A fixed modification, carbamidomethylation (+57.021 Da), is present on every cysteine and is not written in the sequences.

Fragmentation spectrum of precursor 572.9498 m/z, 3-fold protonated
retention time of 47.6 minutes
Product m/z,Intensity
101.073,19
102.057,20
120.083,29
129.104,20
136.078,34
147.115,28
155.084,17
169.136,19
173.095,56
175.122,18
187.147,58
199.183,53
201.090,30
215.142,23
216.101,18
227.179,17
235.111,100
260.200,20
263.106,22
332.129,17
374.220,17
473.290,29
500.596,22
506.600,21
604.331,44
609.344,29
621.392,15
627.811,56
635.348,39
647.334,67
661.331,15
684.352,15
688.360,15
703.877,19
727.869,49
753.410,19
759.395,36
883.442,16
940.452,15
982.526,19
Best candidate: DFSISQVDHAFGTHR
Confidence: fairly high
Elemental formula: C75H109N23O24
Calculated mass: 1715.8016 Da
Precursor error: +15.1 ppm
Intensity explained: 30%
Backbone bonds with an ion: 6 of 14
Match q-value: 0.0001
Measured neutral mass: 1715.828 Da
Stretches of unproven order: D1-F2, S5-V7, D8-H9, A10-H14
Fragment matches:
101.07 immonium Q
120.08 immonium F
175.12 y1
235.11 a2
263.11 b2
332.13 b3-H2O
627.81 y11^2+
684.35 y12^2+
688.36 y6
727.87 y13^2+
940.45 y8

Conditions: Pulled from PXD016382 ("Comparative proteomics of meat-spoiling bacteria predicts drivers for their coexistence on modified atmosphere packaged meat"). Recorded for this sample: material: bacterial cells; medium: meat simulation medium; time: exponential growth phase. Protease used: trypsin. Mass spectrometer: Q Exactive HF-X. Fragmentation method: HCD.